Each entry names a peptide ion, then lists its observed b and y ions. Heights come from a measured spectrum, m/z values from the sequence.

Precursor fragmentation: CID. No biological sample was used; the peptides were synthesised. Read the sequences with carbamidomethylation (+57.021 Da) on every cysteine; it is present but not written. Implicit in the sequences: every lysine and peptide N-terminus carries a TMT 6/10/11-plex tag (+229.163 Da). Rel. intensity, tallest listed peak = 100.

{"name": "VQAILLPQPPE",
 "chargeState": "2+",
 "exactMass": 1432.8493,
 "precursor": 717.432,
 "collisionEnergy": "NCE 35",
 "peaks": [[245.113,11,"y2"],[342.166,90,"y3"],[567.277,70,"y5"],[641.418,4,"b4"],[680.361,12,"y6"],[754.502,13,"b5"],[793.445,3,"y7"],[867.586,100,"b6"],[964.639,1,"b7"],[1092.698,98,"b8"]]}

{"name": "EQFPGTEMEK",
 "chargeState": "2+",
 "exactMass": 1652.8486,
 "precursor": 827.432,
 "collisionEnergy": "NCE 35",
 "peaks": [[359.213,17,"b1"],[376.276,20,"y1"],[487.271,44,"b2"],[505.318,7,"y2"],[510.765,3,"y7^2+"],[584.299,1,"y8^2+"],[634.340,46,"b3"],[636.359,21,"y3"],[731.393,3,"b4"],[765.401,7,"y4"],[788.414,4,"b5"],[866.449,5,"y5"],[889.462,5,"b6"],[923.471,7,"y6"],[1018.504,13,"b7"],[1020.523,100,"y7"],[1149.545,6,"b8"],[1167.592,18,"y8"],[1278.587,19,"b9"],[1295.650,8,"y9"]]}

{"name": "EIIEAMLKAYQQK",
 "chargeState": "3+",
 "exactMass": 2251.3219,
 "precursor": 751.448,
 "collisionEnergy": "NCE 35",
 "peaks": [[359.213,26,"b1"],[376.276,20,"y1"],[472.297,33,"b2"],[504.334,16,"y2"],[585.381,18,"b3"],[612.379,17,"y6^2+"],[632.393,25,"y3"],[668.921,21,"y7^2+"],[693.925,100,"b8^2+"],[714.424,31,"b4"],[729.444,72,"b9^2+"],[734.442,27,"y8^2+"],[769.960,52,"y9^2+"],[785.461,23,"b5"],[795.456,40,"y4"],[810.975,33,"b10^2+"],[834.481,35,"y10^2+"],[866.493,47,"y5"],[875.005,30,"b11^2+"],[891.023,49,"y11^2+"],[916.501,18,"b6"],[939.034,33,"b12^2+"],[947.565,66,"y12^2+"],[1029.585,16,"b7"],[1223.751,4,"y6"],[1336.835,3,"y7"],[1386.843,4,"b8"],[1457.880,3,"b9"],[1467.876,2,"y8"],[1620.943,2,"b10"]]}

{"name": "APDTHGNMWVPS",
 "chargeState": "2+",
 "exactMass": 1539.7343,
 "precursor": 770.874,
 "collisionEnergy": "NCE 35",
 "peaks": [[461.733,3,"b7^2+"],[513.287,5,"b3"],[527.253,9,"b8^2+"],[620.774,38,"y11^2+"],[669.827,100,"b10^2+"],[718.353,3,"b11^2+"],[751.394,2,"b5"],[1028.462,2,"y9"],[1053.499,2,"b8"],[1239.578,2,"b9"],[1240.542,1,"y11"],[1338.646,7,"b10"]]}

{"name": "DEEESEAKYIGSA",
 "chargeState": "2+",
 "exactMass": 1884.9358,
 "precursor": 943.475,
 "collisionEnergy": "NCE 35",
 "peaks": [[345.197,10,"b1"],[474.240,7,"b2"],[603.282,13,"b3"],[688.851,51,"b8^2+"],[706.859,1,"y11^2+"],[732.325,16,"b4"],[770.383,93,"b9^2+"],[771.380,7,"y12^2+"],[819.357,7,"b5"],[826.925,100,"b10^2+"],[855.435,40,"b11^2+"],[867.514,8,"y6"],[898.951,39,"b12^2+"],[948.400,5,"b6"],[1019.437,8,"b7"],[1067.593,4,"y8"],[1154.625,15,"y9"],[1283.668,8,"y10"],[1376.695,3,"b8"],[1412.711,6,"y11"],[1539.758,1,"b9"],[1541.753,6,"y12"]]}

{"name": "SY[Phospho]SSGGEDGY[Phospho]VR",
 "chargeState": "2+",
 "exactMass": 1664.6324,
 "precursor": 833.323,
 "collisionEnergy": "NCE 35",
 "peaks": [[274.187,2,"y2"],[317.202,2,"b1"],[517.217,2,"y3"],[560.232,6,"b2"],[574.238,100,"y4"],[647.264,6,"b3"],[689.265,21,"y5"],[734.296,4,"b4"],[791.317,7,"b5"],[818.308,5,"y6"],[848.339,5,"b6"],[875.329,8,"y7"],[932.351,10,"y8"],[977.381,22,"b7"],[1019.383,8,"y9"],[1092.408,87,"b8"],[1106.415,8,"y10"],[1149.430,3,"b9"],[1349.445,2,"y11"],[1392.460,8,"b10"],[1491.528,10,"b11"]]}